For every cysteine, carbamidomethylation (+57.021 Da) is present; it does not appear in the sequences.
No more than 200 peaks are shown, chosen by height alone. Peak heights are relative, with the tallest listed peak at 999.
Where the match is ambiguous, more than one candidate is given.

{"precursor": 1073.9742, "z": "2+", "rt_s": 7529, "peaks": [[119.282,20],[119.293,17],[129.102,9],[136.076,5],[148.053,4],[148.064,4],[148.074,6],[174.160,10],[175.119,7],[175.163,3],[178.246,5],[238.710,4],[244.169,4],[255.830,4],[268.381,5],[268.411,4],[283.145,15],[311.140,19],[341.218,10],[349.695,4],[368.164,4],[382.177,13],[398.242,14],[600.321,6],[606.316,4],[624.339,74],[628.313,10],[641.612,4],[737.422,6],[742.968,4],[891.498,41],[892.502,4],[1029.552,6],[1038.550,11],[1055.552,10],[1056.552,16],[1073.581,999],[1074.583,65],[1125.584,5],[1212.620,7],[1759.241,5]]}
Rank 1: YFAYDCDSSFPGIPEGPPK (confidence 0.99)
Mass error: -0.7 ppm
Measured neutral mass: 2145.934 Da
Peak assignments:
- y1-H2O, 129.102
- immonium Y, 136.076
- y2, 244.169
- a2, 283.145
- b2, 311.140
- y3, 341.218
- b3, 382.177
- y4, 398.242
- y6-H2O, 606.316
- y6, 624.339
- y7, 737.422
- y9, 891.498
- y9+i, 892.502
- y10, 1038.550
- y11, 1125.584
- y12, 1212.620

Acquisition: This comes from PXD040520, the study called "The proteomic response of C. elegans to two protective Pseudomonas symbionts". The specimen is from Caenorhabditis elegans. Sample details: material: whole body; genotype: wild type; treatment: Escherichia coli OP50 (control); time: 12 h post L4 (young adult); medium: peptone-free medium plates. The proteins had been digested by trypsin. Instrument: Orbitrap Fusion Lumos, HCD.